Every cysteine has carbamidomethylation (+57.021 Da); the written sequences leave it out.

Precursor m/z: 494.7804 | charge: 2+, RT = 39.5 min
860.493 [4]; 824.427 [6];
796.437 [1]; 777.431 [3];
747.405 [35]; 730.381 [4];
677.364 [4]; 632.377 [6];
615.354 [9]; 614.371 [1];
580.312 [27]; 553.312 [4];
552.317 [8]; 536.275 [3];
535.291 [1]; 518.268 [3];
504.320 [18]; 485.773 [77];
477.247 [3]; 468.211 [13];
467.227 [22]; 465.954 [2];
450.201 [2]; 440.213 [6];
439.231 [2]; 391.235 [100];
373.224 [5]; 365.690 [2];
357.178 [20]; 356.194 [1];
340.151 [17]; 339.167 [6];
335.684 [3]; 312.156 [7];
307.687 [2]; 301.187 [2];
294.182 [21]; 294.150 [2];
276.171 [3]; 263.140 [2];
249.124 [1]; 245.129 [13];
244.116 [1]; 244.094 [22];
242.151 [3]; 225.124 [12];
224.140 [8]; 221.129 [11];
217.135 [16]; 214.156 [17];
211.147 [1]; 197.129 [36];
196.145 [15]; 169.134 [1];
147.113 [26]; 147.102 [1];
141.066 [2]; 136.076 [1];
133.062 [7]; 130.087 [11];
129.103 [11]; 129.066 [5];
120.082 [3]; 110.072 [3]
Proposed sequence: QLDQIPFK [confident, 99%]
Elemental formula: C46H73N11O13
Monoisotopic mass: 987.5389 Da
Backbone bonds with an ion: 7 of 7
Source protein: Oxidized purine nucleoside triphosphate hydrolase (NUDT1, P36639)
Peaks accounted for:
120.082 → immonium F
129.103 → y1-H2O
130.087 → y1-NH3
147.113 → y1
211.147 → int(IP)
214.156 → a2
217.135 → int(PF-CO)
224.140 → b2-H2O
225.124 → b2-NH3
242.151 → b2
244.094 → int(DQ)
245.129 → int(PF)
276.171 → y2-H2O
294.182 → y2
339.167 → b3-H2O
340.151 → b3-NH3
357.178 → b3
365.690 → y6-NH3^2
373.224 → y3-H2O
391.235 → y3
467.227 → b4-H2O
468.211 → b4-NH3
485.773 → p-H2O^2
504.320 → y4
580.312 → b5-H2O
615.354 → y5-NH3
632.377 → y5
677.364 → b6-H2O
730.381 → y6-NH3
747.405 → y6
824.427 → b7-H2O
860.493 → y7

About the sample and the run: Source organism: Homo sapiens. Fragmentation method: HCD.